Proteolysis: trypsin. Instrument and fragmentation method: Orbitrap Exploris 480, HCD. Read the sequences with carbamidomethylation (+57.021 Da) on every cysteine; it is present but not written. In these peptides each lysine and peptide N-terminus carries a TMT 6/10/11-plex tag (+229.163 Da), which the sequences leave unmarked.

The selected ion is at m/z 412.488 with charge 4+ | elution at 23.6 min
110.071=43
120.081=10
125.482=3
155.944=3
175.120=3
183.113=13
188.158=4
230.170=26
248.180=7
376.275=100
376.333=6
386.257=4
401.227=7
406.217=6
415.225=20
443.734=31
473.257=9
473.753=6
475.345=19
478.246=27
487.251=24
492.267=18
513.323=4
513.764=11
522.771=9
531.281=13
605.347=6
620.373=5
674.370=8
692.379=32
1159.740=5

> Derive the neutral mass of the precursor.
Mass (neutral) 1645.923 Da, computed as (m/z − 1.00728) × 4.

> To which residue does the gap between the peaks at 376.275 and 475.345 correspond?
The gap amounts to 99.070; the matching residue is valine (V) at residue mass 99.068.

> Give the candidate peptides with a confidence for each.
FDLSHGSAQVK (confident)

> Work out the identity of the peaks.
y1 376.275
y2 475.345
b2 492.267
b3 605.347
b4 692.379
b5^2+ 415.225
b6^2+ 443.734
b7^2+ 487.251
b8^2+ 522.771
b4-H2O 674.370
b5-H2O^2+ 406.217
b7-H2O^2+ 478.246
b8-H2O^2+ 513.764
Imm-H 110.071
Imm-F 120.081
intact tag 230.170

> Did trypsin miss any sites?
No site was missed.

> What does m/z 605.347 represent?
At m/z 605.347 the ion is b3, which denotes the first 3 residues (FDL), charge 1+.

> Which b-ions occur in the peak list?
b2, b3, b4, b5, b6, b7 and b8.